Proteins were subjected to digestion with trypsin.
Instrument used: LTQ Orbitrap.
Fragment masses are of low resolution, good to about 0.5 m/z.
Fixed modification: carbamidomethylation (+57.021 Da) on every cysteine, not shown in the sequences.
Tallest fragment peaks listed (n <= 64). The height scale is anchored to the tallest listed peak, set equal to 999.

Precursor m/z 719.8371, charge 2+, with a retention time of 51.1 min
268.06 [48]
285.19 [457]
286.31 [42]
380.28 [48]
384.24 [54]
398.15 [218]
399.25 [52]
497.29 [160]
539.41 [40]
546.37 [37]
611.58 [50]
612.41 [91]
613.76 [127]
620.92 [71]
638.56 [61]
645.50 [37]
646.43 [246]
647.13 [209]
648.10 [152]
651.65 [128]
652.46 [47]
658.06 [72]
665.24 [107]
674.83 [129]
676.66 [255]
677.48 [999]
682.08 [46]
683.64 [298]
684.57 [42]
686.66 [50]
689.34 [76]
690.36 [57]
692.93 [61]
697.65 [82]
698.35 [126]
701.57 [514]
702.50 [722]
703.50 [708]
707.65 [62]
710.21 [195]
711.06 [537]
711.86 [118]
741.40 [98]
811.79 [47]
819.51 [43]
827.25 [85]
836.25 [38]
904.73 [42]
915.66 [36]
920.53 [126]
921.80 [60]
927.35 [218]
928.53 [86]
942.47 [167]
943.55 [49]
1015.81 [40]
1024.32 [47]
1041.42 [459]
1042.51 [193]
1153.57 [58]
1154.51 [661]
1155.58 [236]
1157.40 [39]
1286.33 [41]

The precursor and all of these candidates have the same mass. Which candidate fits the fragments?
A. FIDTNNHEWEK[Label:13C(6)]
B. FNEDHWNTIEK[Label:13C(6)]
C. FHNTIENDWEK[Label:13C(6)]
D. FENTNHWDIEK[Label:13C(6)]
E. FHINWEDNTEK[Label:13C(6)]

(E)
Ion types: b and y; matched: 3 for A, 4 for B, 8 for C, 3 for D and 14 for E.

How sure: very high
Peak annotations: [(268.06, "b2-NH3"), (285.19, "b2"), (380.28, "b3-H2O"), (398.15, "b3"), (399.25, "b3 isotope"), (497.29, "y4"), (612.41, "y5"), (646.43, "y10 2+"), (698.35, "b5"), (711.06, "prec-H2O 2+"), (741.40, "y6"), (827.25, "b6"), (927.35, "y7"), (928.53, "y7 isotope"), (942.47, "b7"), (943.55, "b7 isotope"), (1024.32, "y8-NH3"), (1041.42, "y8"), (1042.51, "y8 isotope"), (1154.51, "y9"), (1155.58, "y9 isotope"), (1157.40, "b9")]